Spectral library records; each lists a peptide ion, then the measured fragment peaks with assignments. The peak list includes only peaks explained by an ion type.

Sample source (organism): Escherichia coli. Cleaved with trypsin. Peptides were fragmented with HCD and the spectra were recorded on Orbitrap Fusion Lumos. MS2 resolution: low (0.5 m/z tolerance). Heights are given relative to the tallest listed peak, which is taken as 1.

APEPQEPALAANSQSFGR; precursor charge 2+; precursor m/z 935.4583
1572.73   0.08 y15
1405.59   0.08 b14 M+1
1404.58   0.13 b14
1348.61   0.12 y13 M+1
1347.63   0.15 y13
1219.56   0.54 y12 M+1
1218.58   1.00 y12
1121.54   0.08 y11
1050.44   0.10 y10
867.49   0.08 y8 M+1
866.40   0.18 y8
820.39   0.08 b8
795.39   0.09 y7
681.38   0.08 y6
652.45   0.07 b6
610.06   0.08 y12^2+
594.28   0.07 y5
523.24   0.08 b5
466.17   0.10 y4
298.23   0.13 b3
175.19   0.16 y1
169.22   0.20 b2
141.13   0.15 a2
How sure: very strong, 99%

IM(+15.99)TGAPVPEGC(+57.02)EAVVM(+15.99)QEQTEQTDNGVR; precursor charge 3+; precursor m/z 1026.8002
1276.46   0.30 y11
1147.50   0.54 y10
1020.45   0.57 y9 M+1
1019.41   0.80 y9
918.39   0.47 y8
789.39   0.56 y7
687.37   0.35 b7 M+1
686.38   0.71 b7
668.35   0.40 b7-18
661.31   0.57 y6
658.32   0.29 a7
645.22   0.41 y6-17 M+1
644.24   0.83 y6-17
560.27   0.49 y5
490.27   0.48 b5
472.27   0.51 b5-18
445.25   0.97 y4
261.12   0.46 b2
175.16   1.00 y1
166.11   0.35 y3^2+
How sure: very strong, 99%

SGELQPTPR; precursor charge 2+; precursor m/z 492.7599
711.41   0.23 y6
599.28   0.10 y5 M+1
598.33   0.29 y5
581.28   0.17 y5-17
580.32   0.12 y5-18
497.26   0.07 b5-18
471.27   0.28 y4 M+1
470.27   1.00 y4
449.17   0.07 y8^2+
387.14   0.14 b4
274.14   0.48 b3
272.25   0.15 y2
255.21   0.14 y2-17
246.21   0.09 a3
175.22   0.23 y1
145.14   0.23 b2
How sure: very strong, 99%